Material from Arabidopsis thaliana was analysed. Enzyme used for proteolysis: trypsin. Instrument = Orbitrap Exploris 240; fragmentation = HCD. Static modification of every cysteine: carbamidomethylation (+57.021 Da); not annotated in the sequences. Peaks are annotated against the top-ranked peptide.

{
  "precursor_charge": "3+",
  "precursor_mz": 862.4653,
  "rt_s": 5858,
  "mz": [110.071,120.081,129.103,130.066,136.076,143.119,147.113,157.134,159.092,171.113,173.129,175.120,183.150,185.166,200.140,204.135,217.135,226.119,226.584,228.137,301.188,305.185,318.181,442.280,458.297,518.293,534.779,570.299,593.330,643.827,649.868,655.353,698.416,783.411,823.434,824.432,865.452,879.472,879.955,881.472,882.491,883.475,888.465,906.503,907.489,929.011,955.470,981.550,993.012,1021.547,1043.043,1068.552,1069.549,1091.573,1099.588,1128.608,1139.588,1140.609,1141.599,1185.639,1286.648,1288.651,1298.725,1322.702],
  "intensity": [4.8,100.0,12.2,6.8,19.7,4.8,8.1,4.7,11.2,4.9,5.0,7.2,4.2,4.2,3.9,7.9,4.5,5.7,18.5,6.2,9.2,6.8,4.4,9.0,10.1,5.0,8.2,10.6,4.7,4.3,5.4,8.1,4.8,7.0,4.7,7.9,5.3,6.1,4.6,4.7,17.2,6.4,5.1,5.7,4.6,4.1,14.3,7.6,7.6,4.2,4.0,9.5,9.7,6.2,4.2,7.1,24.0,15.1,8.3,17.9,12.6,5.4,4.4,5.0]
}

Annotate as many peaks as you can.
y1 +K = 147.113, y2 +G = 204.135, y3 +T = 305.185, y5 +NV = 518.293, y6 +H = 655.353, y7 +Q = 783.411, y8 +V = 882.491, y9 +V = 981.550, y10 +F = 1128.608, y11 +G = 1185.639, y11++ = 593.330, y12 +L = 1298.725, y12++ = 649.868, b11 = 1140.609, b20++ = 1091.573, y1-H2O = 129.103, y8-NH3 = 865.452, y17-H2O++ = 907.489, int(LG-CO) = 143.119, int(LG) = 171.113, int(VQ-CO) = 200.140, int(VQ) = 228.137, int(FLG) = 318.181, imm(H) = 110.071, imm(F) = 120.081

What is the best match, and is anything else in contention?
ELANGRLAMLAFLGFVVQHNVTGK
Posterior probability: 90%

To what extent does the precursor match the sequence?
Calc. m/z 862.4722, error -8.0 ppm.

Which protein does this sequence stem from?
Chlorophyll a-b binding protein 4, chloroplastic (LHCA4, P27521), residues 205 to 228; it is shared, with other genes numbering 1.